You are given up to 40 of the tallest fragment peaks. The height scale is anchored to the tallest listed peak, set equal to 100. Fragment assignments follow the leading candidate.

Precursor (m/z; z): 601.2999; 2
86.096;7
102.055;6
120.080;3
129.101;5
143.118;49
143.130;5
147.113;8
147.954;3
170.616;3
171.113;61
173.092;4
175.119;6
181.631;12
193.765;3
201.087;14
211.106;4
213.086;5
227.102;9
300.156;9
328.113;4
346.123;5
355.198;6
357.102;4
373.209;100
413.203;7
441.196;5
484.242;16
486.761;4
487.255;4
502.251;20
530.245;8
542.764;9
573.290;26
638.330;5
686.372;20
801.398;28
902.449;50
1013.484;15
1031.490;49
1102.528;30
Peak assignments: 147.113 (y1 +K); 373.209 (y3 +PE); 502.251 (y4 +E); 573.290 (y5 +A); 686.372 (y6 +L); 801.398 (y7 +D); 902.449 (y8 +T); 1031.490 (y9 +E); 1102.528 (y10 +A); 171.113 (b2 +VA); 300.156 (b3 +E); 129.101 (y1-H2O); 355.198 (y3-H2O); 484.242 (y4-H2O); 1013.484 (y9-H2O); 542.764 (y10-H2O++); 143.118 (a2); 173.092 (internal-AE-CO); 201.087 (internal-AE); 227.102 (internal-EP); 328.113 (internal-ETD-H2O); 346.123 (internal-ETD); 86.096 (imm L/I); 102.055 (imm E)
Rank 1: VAETDLAEPEK
Confidence in the match: 99%
Formula: C51H84N12O21 | Monoisotopic mass: 1200.5874 Da | Matched intensity: 87% | Bonds covered: 9 of 10 | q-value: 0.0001 | Neutral mass: 1200.585 Da | Stretches of unproven order: P9-E10

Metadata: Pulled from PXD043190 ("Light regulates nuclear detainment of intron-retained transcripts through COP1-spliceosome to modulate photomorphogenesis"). Species sampled: Arabidopsis thaliana. Enzyme: trypsin. Spectra were acquired by HCD fragmentation; the instrument was Orbitrap Fusion.